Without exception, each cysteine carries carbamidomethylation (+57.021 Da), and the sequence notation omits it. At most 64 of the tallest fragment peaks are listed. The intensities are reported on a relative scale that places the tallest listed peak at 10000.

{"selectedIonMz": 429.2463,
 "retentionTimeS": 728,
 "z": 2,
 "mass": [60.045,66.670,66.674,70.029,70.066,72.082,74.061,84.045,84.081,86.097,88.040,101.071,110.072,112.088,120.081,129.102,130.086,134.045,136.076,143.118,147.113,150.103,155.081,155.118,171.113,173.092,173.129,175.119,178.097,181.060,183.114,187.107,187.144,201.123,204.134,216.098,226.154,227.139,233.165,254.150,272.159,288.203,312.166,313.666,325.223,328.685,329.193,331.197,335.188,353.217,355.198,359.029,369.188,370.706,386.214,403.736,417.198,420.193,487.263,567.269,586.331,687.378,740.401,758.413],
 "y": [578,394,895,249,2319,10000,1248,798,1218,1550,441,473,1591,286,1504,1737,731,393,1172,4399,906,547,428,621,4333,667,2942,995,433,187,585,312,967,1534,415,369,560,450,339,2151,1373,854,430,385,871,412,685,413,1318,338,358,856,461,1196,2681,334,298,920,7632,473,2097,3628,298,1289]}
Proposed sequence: VATVTGPGR (0.99)
PTMs: none; Calculated mass: 856.4767 Da; Protein: TssC1 N-terminal domain-containing protein (MXAN_0113, Q1DG27); Residues: 120-128; Precursor neutral mass: 856.478 Da; Stretches of unproven order: P7-G8
Peak labels:
  175.119 y1 +R
  329.193 y3 +PG
  386.214 y4 +G
  487.263 y5 +T
  586.331 y6 +V
  687.378 y7 +T
  758.413 y8 +A
  171.113 b2 +VA
  272.159 b3 +T
  312.166 y3-NH3
  369.188 y4-NH3
  335.188 y7-H2O 2+
  740.401 y8-H2O
  370.706 y8-H2O 2+
  254.150 b3-H2O
  353.217 b4-H2O
  143.118 a2
  155.081 int(GP)
  173.092 int(AT)
  173.129 int(TV-CO)
  183.114 int(TV-H2O)
  201.123 int(TV)
  355.198 int(VTGP)
  70.066 imm. P
  72.082 imm. V
  74.061 imm. T
  112.088 imm. R-NH3

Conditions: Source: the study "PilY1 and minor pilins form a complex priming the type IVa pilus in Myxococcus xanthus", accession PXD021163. The biological material was derived from Myxococcus xanthus DK 1622. Experimental condition: strain: DK1622 derivative. Digestion enzyme: trypsin. Measured on Q Exactive.